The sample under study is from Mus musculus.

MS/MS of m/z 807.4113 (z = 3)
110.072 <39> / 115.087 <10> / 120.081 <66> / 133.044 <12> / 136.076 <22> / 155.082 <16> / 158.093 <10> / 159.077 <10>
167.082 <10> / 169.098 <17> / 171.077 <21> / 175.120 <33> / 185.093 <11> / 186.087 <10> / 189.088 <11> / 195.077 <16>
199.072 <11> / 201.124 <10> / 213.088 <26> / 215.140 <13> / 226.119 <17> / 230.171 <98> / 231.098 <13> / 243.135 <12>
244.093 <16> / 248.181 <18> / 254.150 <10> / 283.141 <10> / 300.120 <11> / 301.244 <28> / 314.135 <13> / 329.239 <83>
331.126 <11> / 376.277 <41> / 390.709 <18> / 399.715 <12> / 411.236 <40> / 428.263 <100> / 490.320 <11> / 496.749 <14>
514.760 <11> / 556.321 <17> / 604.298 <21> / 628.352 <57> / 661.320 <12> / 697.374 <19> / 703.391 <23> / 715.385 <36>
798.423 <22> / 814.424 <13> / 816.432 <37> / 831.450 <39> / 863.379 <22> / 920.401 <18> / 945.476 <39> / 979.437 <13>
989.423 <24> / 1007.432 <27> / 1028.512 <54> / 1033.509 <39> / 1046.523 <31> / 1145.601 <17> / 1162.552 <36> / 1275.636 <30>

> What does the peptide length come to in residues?
20 residues long.

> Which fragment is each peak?
175.120 = y1 +R, 428.263 = y4 +PGV, 556.321 = y5 +Q, 703.391 = y6 +F, 831.450 = y7 +Q, 1033.509 = y9 +SD, 1162.552 = y10 +E, 1275.636 = y11 +I, 329.239 = b1 +[TMT6plex]-V, 628.352 = b4 +PSN[Deamidated], 715.385 = b5 +S, 816.432 = b6 +T, 945.476 = b7 +E, 1046.523 = b8 +T, 1145.601 = b9 +V, 158.093 = y1-NH3, 411.236 = y4-NH3, 814.424 = y7-NH3, 697.374 = b5-H2O, 798.423 = b6-H2O, 1028.512 = b8-H2O, 301.244 = a1, 155.082 = PG internal, 167.082 = PS-H2O internal, 171.077 = ST-H2O internal, 185.093 = PS internal, 189.088 = ST internal, 201.124 = TV internal, 213.088 = TE-H2O internal, 215.140 = IE-CO internal, 226.119 = QP internal, 231.098 = TE internal, 243.135 = IE internal, 244.093 = DQ internal, 254.150 = PGV internal, 283.141 = QPG internal, 300.120 = PSN[Deamidated] internal, 331.126 = SDQ internal, 120.081 = immonium F, 230.171 = tag ion

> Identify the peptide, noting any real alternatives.
#1 [TMT6plex]-VPSN[Deamidated]STETVIESDQFQPGVR 99%